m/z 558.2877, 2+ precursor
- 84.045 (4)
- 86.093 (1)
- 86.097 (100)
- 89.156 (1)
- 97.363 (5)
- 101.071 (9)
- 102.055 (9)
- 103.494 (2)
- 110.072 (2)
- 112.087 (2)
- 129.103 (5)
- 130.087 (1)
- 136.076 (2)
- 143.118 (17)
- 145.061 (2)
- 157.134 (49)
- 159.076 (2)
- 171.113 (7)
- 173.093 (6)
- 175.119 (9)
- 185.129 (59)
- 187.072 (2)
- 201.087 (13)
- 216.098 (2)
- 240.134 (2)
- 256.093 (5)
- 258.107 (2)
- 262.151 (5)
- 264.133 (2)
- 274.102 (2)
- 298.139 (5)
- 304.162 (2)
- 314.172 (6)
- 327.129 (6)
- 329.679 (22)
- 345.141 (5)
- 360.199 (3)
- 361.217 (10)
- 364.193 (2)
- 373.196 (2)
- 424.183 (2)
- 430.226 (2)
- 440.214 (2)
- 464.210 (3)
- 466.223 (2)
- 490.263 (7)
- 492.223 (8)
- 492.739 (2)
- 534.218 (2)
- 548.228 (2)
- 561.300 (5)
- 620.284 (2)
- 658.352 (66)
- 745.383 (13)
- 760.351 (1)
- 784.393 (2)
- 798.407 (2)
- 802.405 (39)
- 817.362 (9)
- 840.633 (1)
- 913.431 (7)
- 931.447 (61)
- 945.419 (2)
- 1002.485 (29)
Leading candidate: IAEGSPAEVSR, firm
Modified residues: none; Share of listed intensity explained: 84%; Bond coverage: 10 of 10; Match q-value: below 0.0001; Source protein: Amino acid/amide ABC transporter ATP-binding protein 1, HAAT family (Pden_4794, A1BBG1); Location: 230-240
Ions assigned:
86.10,Imm-L/I
658.35,y6
931.45,y9
185.13,b2
157.13,a2
802.41,y8
1002.49,y10
329.68,y6++
201.09,int AE
745.38,y7
361.22,y3
175.12,y1
102.06,Imm-E
913.43,y9-H2O
490.26,y4
173.09,int AE-CO
314.17,b3
262.15,y2
345.14,int AEGS
561.30,y5
256.09,int EGS-H2O
298.14,int PAE
84.05,Imm-E-H2O
373.20,y7++
258.11,int AEG
187.07,int EG
466.22,y9++
784.39,y8-H2O
274.10,int EGS
364.19,y7-H2O++
159.08,int EG-CO
112.09,Imm-R-NH3
145.06,int GS
492.74,y10-H2O++
440.21,b5-H2O

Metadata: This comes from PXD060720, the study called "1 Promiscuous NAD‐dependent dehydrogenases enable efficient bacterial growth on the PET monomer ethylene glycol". Sample organism: Paracoccus denitrificans SD1. Recorded for this sample: material: cells. Proteins were subjected to digestion with trypsin. The measurements used Orbitrap Exploris 480 as the mass spectrometer and HCD for fragmentation.